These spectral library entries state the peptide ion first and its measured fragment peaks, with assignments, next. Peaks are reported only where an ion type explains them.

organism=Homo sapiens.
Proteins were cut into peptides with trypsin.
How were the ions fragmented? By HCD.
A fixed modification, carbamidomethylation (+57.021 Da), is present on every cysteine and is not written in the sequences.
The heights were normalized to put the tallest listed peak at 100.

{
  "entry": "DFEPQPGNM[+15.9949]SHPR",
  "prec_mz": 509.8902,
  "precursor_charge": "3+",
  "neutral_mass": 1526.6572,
  "masses": [120.080, 158.092, 175.118, 198.123, 226.118, 235.107, 263.101, 272.170, 379.511, 409.228, 424.210, 447.700, 456.209, 496.257, 568.762, 750.360, 757.339, 814.354, 847.411, 911.409],
  "heights": [18, 12, 15, 11, 34, 100, 22, 21, 5, 5, 15, 4, 64, 6, 7, 5, 4, 6, 42, 43],
  "annotation": ["imm(F)", "y1-NH3", "y1", "int(PQ-CO)", "int(PQ)", "a2", "b2", "y2", "y10+++", "y3", "y8-CH4SO++", "y8-NH3++", "y8++", "y4", "y10++", "y7-CH4SO", "y6", "y7", "y8-CH4SO", "y8"]
}
Conf.: 99%